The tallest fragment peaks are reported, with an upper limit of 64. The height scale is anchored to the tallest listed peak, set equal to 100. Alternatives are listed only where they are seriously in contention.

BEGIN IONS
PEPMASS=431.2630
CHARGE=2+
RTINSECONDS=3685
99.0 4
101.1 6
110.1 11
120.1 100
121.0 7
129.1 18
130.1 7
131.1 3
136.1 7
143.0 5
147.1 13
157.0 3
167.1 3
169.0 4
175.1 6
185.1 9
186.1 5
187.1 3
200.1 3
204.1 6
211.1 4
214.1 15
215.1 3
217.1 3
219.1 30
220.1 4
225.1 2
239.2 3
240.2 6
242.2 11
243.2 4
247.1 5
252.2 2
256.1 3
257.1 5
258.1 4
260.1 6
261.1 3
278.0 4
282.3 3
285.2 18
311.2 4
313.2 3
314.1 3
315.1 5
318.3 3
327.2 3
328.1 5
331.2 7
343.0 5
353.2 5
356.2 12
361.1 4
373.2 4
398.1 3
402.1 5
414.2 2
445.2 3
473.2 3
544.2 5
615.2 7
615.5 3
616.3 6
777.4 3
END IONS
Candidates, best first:
1. FVAAAAALK	confident
Molecular formula: C41H68N10O10 | Calculated monoisotopic mass: 860.5120 Da | Precursor mass error: -0.6 ppm | Share of listed intensity explained: 23% | Cleavages seen: 6 of 8 | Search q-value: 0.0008 | Source protein: Succinate semialdehyde dehydrogenase [NAD(P)+] Sad (sad, P76149) | Position in protein: 288-296 | Measured neutral mass: 860.511 Da
Labelled peaks: 219.1 a2, 129.1 y1-H2O, 147.1 y1, 242.2 y2-H2O, 331.2 y3, 260.1 y2, 247.1 b2, 544.2 y6, 314.1 y3-NH3, 318.3 b3, 313.2 y3-H2O, 473.2 y5

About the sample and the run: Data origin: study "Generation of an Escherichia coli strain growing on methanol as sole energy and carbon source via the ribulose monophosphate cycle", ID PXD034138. The sample under study is from Escherichia coli. Experimental condition: material: cells. Peptides were generated by digestion with trypsin. Acquisition instrument: Orbitrap Fusion Lumos. Fragment m/z values are accurate only to about 0.5.